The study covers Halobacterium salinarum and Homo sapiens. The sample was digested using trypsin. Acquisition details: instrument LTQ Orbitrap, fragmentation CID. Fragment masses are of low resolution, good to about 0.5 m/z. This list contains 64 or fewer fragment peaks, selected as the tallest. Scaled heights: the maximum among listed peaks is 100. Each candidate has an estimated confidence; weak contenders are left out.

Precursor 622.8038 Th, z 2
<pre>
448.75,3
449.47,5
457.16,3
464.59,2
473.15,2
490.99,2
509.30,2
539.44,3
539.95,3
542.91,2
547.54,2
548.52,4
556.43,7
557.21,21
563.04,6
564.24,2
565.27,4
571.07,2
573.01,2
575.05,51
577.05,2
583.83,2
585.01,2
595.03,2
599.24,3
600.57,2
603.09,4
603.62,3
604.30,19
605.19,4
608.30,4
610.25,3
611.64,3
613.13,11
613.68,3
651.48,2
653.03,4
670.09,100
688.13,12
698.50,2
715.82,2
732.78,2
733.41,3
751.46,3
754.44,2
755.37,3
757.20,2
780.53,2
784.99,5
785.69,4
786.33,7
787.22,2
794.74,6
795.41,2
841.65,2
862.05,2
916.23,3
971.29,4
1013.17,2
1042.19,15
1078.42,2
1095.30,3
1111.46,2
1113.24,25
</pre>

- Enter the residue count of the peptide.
  It contains 12 residues.

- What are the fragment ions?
  b5-17 539.95, b5 557.21, y6 575.05, b6-17 653.03, b6 670.09, y7 688.13, y9 916.23, b9 971.29, b10 1042.19, b11-18 1095.30, b11 1113.24

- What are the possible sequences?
  NVDDLIDDAAAL 98%

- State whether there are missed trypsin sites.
  None.

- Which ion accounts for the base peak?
  m/z 670.09 is due to b6, that is, the first 6 residues (NVDDLI), charge 1+.

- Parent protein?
  Transcriptional regulator GfcR (gfcR, Q9HS16, Halobacterium salinarum), residues 3 to 14.